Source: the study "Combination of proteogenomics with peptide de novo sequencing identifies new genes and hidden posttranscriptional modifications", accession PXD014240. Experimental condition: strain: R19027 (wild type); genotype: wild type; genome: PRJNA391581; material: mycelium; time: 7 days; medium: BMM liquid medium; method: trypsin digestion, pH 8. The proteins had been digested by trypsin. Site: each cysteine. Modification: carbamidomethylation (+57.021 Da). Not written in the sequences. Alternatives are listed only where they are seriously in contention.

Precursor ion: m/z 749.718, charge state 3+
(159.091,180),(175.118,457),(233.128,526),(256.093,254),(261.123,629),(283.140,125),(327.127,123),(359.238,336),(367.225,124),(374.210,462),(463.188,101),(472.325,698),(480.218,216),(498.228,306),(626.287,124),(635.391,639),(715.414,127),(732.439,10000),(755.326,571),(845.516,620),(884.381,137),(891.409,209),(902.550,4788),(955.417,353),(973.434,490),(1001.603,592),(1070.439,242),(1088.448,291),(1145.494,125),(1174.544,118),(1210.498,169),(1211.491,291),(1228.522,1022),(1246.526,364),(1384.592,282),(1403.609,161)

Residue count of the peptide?
Residues: 22.

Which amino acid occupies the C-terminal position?
Arginine, R.

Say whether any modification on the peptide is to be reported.
None to report.

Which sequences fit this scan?
ASGPGQQEFADGTVGIPYIIAR - 0.99

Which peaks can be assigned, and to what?
mz,ion
175.118,y1
359.238,y3
472.325,y4
635.391,y5
732.439,y6
845.516,y7
902.550,y8
1001.603,y9
498.228,b6
626.287,b7
755.326,b8
973.434,b10
1088.448,b11
1145.494,b12
1246.526,b13
715.414,y6-NH3
480.218,b6-H2O
884.381,b9-H2O
955.417,b10-H2O
1070.439,b11-H2O
1228.522,b13-H2O
1384.592,b15-H2O
233.128,internal PY-CO
261.123,internal PY
283.140,internal PGQ

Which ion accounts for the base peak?
For m/z 732.439, the assignment is y6: the last 6 residues (PYIIAR), charge 1+.

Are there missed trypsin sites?
None present.

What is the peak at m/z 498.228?
m/z 498.228 is identified as b6, representing the first 6 residues (ASGPGQ), charge 1+.

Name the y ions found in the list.
y1, y3, y4, y5, y6, y7, y8 and y9.